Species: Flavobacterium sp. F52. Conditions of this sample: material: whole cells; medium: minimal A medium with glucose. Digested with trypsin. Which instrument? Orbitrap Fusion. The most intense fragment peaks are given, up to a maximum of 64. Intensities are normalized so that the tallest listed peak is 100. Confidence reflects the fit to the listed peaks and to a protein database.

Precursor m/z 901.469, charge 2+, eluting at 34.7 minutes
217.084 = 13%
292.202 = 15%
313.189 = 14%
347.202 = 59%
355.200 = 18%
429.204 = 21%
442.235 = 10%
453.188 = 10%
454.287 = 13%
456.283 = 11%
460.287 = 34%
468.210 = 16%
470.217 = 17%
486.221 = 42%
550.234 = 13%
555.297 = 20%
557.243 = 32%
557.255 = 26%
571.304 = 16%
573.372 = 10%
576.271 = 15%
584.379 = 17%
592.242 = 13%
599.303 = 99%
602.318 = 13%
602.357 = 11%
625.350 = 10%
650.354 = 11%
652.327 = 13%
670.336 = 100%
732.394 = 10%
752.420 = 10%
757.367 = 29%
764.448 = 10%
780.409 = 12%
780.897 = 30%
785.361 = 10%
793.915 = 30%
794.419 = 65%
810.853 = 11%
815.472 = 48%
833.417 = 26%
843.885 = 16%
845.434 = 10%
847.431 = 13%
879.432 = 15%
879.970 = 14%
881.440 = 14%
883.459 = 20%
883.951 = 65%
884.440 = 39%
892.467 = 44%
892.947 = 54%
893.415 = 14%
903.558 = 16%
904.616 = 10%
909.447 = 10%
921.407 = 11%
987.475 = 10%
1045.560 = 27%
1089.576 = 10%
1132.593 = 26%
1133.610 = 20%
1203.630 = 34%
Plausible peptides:
1) LQDELASTENQILTAR - firm
Mods: none; Theoretical neutral mass: 1800.9218 Da; Backbone bonds with an ion: 9 of 15; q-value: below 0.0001; Neutral mass: 1800.923 Da
Labelled peaks: 347.202 y3, 460.287 y4, 573.372 y5, 815.472 y7, 1045.560 y9, 1132.593 y10, 1203.630 y11, 602.318 y11²⁺, 780.897 y14²⁺, 486.221 b4, 599.303 b5, 670.336 b6, 757.367 b7, 650.354 y12-NH3²⁺, 468.210 b4-H2O, 652.327 b6-H2O, 571.304 a5, 892.467 precursor-H2O²⁺, 892.947 precursor-NH3²⁺, 456.283 int. QILT